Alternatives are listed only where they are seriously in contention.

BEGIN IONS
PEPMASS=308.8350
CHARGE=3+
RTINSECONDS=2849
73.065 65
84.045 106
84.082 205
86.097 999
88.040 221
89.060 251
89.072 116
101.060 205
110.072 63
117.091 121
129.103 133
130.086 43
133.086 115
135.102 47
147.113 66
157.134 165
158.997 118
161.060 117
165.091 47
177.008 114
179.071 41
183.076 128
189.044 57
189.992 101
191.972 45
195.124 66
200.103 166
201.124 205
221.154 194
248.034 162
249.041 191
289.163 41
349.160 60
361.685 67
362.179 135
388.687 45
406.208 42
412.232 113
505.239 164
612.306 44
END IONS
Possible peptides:
#1 LAQAEAGHK [0.98]
Chemical formula: C39H65N13O13
Theoretical neutral mass: 923.4825 Da
Precursor error: +0.7 ppm
Share of listed intensity explained: 41%
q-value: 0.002
Protein: 36 kDa antigen (HP_1488, P94851)
Precursor neutral mass: 923.483 Da
Peak identities: imm(E-H2O) 84.045, imm(K-NH3) 84.082, imm(L/I) 86.097, imm(H) 110.072, y1-H2O 129.103, y1-NH3 130.086, y1 147.113, a2 157.134, y7-H2O^2+ 361.685, y7-NH3^2+ 362.179, y8^2+ 406.208, y4 412.232, y6 612.306

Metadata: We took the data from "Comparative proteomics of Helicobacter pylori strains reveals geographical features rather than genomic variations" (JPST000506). Recorded for this sample: organism: Helicobacter pylori. Enzyme used for proteolysis: trypsin.